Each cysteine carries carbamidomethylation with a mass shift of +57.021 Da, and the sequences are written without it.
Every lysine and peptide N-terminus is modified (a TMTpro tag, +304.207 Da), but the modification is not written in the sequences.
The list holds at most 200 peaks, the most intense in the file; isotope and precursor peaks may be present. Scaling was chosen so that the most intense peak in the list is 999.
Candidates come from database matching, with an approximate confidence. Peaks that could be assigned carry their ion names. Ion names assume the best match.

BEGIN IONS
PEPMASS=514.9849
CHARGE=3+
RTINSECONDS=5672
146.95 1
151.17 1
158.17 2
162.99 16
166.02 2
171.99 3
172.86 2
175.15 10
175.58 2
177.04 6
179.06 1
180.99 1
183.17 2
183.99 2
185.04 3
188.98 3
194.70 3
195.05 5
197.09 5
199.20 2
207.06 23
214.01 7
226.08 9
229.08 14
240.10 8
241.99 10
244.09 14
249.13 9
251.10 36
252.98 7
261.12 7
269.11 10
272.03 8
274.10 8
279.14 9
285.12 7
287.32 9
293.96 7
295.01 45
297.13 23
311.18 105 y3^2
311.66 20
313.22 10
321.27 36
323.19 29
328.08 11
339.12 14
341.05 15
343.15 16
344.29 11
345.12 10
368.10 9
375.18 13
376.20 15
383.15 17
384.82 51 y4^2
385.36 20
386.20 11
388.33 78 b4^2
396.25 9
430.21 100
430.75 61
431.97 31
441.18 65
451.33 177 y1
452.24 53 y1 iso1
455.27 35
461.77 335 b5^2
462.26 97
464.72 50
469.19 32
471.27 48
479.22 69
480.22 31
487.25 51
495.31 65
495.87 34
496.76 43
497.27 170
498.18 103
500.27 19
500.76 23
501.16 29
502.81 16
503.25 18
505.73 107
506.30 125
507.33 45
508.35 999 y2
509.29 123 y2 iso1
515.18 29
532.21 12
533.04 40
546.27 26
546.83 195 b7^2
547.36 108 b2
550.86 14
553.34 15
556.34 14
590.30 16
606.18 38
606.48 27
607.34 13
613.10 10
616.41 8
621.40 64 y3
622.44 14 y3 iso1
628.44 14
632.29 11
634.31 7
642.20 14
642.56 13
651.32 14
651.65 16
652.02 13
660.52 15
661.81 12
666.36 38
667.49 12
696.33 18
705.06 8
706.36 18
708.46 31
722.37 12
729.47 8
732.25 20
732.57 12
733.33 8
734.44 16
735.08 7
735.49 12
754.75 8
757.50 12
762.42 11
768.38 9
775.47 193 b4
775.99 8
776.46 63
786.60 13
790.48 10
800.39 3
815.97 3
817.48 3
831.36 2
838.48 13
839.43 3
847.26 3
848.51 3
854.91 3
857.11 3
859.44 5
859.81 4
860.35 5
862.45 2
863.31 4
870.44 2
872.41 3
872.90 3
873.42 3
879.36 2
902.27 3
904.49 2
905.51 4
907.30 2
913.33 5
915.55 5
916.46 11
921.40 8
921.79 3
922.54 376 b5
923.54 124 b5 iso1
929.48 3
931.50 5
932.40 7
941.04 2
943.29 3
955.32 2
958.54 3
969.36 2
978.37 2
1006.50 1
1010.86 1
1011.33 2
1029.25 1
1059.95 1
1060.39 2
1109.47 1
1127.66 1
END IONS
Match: LELDFLGK - very high
Modifications: only the fixed ones
Molecular formula: C60[13C]14H121N11[15N]4O19
Theoretical neutral mass: 1541.9314 Da
Error: +0.9 ppm
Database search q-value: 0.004
Protein: Peptidase (KY5_1083, A0A291Q2Y9)
Location: 701-708
Taxon: Streptomyces formicae

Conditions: This one is from Streptomyces formicae. Sample details: material: whole-cell biomass; medium: SFM agar; time: 5 days growth. Protease: trypsin. Acquired on Orbitrap Eclipse with CID. The fragment scans are low resolution (about ±0.5 m/z).